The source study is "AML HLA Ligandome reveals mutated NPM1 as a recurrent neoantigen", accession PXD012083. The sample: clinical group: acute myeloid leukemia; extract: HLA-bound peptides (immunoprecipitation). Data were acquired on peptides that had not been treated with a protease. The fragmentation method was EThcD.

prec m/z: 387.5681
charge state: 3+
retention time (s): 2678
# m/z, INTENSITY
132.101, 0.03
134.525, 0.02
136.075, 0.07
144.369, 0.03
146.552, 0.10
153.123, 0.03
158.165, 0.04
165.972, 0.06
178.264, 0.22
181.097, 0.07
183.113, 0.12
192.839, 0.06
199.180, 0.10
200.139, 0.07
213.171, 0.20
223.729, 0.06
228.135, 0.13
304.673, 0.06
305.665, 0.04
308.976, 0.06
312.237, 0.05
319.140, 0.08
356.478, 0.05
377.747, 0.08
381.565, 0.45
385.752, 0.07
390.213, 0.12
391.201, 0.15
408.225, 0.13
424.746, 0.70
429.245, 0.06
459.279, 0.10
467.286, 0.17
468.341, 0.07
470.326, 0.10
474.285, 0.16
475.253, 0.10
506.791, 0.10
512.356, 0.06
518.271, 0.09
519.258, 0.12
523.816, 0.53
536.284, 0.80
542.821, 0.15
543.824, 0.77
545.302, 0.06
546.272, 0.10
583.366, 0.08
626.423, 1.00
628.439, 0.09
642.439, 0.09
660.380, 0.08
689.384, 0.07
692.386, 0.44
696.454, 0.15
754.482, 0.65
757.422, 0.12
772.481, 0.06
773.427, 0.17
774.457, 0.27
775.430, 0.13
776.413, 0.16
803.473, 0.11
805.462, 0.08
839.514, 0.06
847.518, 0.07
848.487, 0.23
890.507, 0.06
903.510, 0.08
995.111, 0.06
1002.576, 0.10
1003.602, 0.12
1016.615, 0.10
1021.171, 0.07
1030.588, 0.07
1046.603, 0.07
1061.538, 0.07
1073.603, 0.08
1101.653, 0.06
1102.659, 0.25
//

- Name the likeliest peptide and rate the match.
  1) QVYQRRVVL [almost certain, 99%]

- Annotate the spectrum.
  132.101 y1 | 136.075 imm. Y | 200.139 a2 | 228.135 b2 | 377.747 z6^2 | 381.565 parent-H2O^3 | 385.752 y6^2 | 391.201 b3 | 408.225 c3 | 424.746 c6^2 | 459.279 z7^2 | 467.286 y7^2 | 470.326 z4 | 474.285 c7^2 | 506.791 b8-NH3^2 | 519.258 b4 | 523.816 c8^2 | 536.284 c4 | 626.423 z5 | 642.439 y5 | 692.386 c5 | 754.482 z6 | 848.487 c6 | 1016.615 z8

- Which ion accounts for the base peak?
  m/z 626.423 is labelled z5, which refers to the last 5 residues (RRVVL), charge 1+.

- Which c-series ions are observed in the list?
  c3, c4, c5, c6, c7 and c8.

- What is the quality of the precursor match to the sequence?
  The computed m/z is 387.5681; the error is therefore -0.1 ppm.